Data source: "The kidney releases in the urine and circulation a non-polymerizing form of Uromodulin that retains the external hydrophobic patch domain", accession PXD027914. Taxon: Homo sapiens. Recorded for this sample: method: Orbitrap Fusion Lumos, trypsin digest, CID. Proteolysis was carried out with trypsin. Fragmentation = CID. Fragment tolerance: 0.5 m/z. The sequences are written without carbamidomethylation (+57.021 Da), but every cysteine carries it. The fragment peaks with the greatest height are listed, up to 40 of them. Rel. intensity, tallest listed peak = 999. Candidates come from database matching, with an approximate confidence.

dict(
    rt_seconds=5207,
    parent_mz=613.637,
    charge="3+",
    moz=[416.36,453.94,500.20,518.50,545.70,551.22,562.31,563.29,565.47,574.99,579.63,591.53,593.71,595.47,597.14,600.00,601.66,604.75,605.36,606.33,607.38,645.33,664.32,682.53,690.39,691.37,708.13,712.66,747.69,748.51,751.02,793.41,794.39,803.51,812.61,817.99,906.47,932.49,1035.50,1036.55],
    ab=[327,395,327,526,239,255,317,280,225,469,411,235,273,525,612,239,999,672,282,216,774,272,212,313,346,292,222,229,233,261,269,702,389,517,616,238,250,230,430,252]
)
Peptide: MCRTLEDQ[Deamidated]LSELKSK (50%); alternatively SGAQATWTELPWPHEK picked at isotope +1 (5%)
Precursor neutral mass: 1837.889 Da
Peaks accounted for, taking the likeliest candidate: 453.94 b7^2; 518.50 b8^2; 574.99 b9^2; 645.33 b5-NH3; 803.51 b13^2; 906.47 b7; 1035.50 b8; 1036.55 b8 13C